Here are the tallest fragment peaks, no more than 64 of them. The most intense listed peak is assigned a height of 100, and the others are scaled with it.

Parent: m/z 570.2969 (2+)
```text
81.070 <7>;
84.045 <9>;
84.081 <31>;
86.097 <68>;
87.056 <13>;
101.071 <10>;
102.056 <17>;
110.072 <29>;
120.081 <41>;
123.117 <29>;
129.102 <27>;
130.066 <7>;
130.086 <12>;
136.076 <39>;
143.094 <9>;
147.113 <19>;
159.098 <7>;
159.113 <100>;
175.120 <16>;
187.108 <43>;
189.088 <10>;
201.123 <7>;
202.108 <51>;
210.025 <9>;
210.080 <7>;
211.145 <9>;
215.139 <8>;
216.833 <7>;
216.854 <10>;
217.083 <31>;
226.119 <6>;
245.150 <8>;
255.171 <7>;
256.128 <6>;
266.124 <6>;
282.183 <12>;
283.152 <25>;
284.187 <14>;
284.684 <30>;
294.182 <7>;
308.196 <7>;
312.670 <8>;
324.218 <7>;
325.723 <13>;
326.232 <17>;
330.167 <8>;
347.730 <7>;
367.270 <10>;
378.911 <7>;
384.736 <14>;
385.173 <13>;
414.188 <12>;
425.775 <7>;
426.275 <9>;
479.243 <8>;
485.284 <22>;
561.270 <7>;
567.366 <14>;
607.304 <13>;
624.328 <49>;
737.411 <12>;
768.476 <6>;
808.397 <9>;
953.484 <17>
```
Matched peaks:
- 147.113: y1
- 211.145: b2
- 282.183: b3
- 624.328: b6
- 808.397: b8
- 129.102: y1-H2O
- 130.086: y1-NH3
- 84.081: imm. K-NH3
- 86.097: imm. L/I
- 87.056: imm. N
Best candidate: IPAMPNPSANK
Estimated confidence: 95%
Mods: none | Elemental formula: C49H82N14O15S | Monoisotopic mass: 1138.5805 Da | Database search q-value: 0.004 | Protein match: 2'-5'-oligoadenylate synthase 3 (Oas3, Q8VI93) | Measured neutral mass: 1138.579 Da

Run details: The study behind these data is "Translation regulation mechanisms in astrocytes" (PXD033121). Sample organism: Mus musculus. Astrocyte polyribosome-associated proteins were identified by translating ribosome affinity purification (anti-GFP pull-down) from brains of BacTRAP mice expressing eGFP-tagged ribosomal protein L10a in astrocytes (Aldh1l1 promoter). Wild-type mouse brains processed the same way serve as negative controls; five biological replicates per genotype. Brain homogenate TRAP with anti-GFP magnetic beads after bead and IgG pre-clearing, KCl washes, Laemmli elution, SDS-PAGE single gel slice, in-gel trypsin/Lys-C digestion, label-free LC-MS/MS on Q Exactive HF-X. The digest was prepared with trypsin. The data were collected using HCD fragmentation.